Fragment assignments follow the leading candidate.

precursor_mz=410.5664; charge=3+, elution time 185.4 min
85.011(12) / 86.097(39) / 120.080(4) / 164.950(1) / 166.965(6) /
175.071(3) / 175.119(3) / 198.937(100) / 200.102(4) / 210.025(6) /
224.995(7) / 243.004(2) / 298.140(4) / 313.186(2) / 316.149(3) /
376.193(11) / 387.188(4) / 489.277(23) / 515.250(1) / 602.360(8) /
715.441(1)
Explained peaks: 175.119 = y1 +R | 376.193 = y3 +NS | 489.277 = y4 +I | 602.360 = y5 +L | 715.441 = y6 +I | 316.149 = b3 +DSI | 387.188 = b4 +A | 515.250 = b5 +Q | 298.140 = b3-H2O | 175.071 = a2 | 200.102 = AQ internal | 313.186 = IAQ internal | 86.097 = imm. L/I
Ranking:
  DSIAQILINSR, 0.99
Modifications: none
Protein match: Fumarate hydratase class I (PP_0897, Q88PF3)
Observed mass: 1228.677 Da
Residues whose order the peaks leave open: D1-I3, N9-S10

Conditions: The sample under study is from Pseudomonas putida KT2440. The sample: strain: PaW85 (KT2440 isogenic); material: whole cells; genotype: truA deletion; medium: M9 glucose + casamino acids; time: mid-log phase. Digestion was done with trypsin. Instrument used: LTQ Orbitrap XL.